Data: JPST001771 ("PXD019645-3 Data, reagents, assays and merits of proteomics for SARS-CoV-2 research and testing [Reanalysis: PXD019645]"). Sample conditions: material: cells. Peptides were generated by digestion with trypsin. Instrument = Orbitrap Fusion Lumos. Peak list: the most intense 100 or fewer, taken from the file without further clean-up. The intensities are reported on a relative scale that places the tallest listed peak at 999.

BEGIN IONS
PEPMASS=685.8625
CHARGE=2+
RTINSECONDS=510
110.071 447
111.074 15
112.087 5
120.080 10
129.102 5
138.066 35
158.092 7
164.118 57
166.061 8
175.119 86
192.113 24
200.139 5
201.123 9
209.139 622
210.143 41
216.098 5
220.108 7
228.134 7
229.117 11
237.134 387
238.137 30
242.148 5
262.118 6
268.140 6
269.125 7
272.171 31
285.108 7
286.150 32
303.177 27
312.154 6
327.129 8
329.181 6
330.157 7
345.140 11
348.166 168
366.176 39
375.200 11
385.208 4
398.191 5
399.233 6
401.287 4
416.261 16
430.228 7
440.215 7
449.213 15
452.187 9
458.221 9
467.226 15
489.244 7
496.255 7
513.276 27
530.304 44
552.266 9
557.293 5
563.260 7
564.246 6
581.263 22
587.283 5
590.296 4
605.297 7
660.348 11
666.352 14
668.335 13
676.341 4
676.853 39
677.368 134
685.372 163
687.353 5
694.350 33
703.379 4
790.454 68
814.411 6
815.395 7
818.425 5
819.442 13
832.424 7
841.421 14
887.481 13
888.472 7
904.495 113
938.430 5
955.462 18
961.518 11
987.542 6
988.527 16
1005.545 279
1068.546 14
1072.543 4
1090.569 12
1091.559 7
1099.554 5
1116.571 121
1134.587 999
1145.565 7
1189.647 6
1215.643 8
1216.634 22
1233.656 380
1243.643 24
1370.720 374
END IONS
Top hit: HVETNLFNIQR (0.99)
Modified residues: none | Calculated monoisotopic mass: 1369.7102 Da | Mass error: +0.1 ppm | Intensity explained: 89% | Cleavages seen: 10 of 10
Explained peaks:
- y1, 175.119
- y2, 303.177
- y3, 416.261
- y4, 530.304
- y5, 677.368
- y6, 790.454
- y7, 904.495
- y8, 1005.545
- y9, 1134.587
- y10, 1233.656
- b2, 237.134
- b3, 366.176
- b4, 467.226
- b5, 581.263
- b6, 694.350
- b7, 841.421
- b8, 955.462
- b9, 1068.546
- y1-NH3, 158.092
- y2-NH3, 286.150
- y3-NH3, 399.233
- y4-NH3, 513.276
- y5-NH3, 660.348
- y8-H2O, 987.542
- y8-NH3, 988.527
- y9-H2O, 1116.571
- y10-H2O, 1215.643
- y10-NH3, 1216.634
- b3-H2O, 348.166
- b4-H2O, 449.213
- b5-H2O, 563.260
- b6-H2O, 676.341
- b8-NH3, 938.430
- b10-NH3^2+, 590.296
- a2, 209.139
- a6, 666.352
- prec-H2O^2+, 676.853
- prec, 1370.720
- int. NL-CO, 200.139
- int. VE-CO, 201.123
- int. TN, 216.098
- int. NL, 228.134
- int. VE, 229.117
- int. IQ, 242.148
- int. FN, 262.118
- int. ETN-H2O, 327.129
- int. TNL, 329.181
- int. ETN, 345.140
- int. NLF, 375.200
- int. ETNL, 458.221
- int. NLFN, 489.244
- immonium H, 110.071
- immonium R-NH3, 112.087
- immonium F, 120.080
- immonium H 13C, 111.074
- a2 13C, 210.143
- b2 13C, 238.137